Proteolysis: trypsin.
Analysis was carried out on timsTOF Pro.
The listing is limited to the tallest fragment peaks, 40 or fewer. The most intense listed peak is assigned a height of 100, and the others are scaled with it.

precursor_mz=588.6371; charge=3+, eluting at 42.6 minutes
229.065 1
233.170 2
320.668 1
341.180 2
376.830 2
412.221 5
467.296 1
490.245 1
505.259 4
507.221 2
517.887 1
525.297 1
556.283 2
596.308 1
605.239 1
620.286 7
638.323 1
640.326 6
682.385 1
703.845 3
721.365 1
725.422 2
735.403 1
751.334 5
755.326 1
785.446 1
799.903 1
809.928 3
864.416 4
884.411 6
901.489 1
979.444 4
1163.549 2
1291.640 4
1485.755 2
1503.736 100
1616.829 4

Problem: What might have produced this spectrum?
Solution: FLPDKAIDLMDEAASK (99%)

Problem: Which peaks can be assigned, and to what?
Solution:
m/z 505.259: y5+
m/z 620.286: y6+
m/z 751.334: y7+
m/z 864.416: y8+
m/z 979.444: y9+
m/z 1163.549: y11+
m/z 1291.640: y12+
m/z 703.845: y13++
m/z 1503.736: y14+
m/z 1616.829: y15+
m/z 785.446: b7+
m/z 1485.755: y14-H2O+
m/z 799.903: y15-H2O++
m/z 721.365: b13-H2O++
m/z 341.180: int(PDK)
m/z 412.221: int(PDKA)
m/z 640.326: int(PDKAID)

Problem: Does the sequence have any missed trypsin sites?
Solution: Yes, 1: after K5.

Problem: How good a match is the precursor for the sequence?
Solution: The error is +4.7 ppm, given a calculated m/z of 588.6343.

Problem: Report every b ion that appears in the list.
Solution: b7.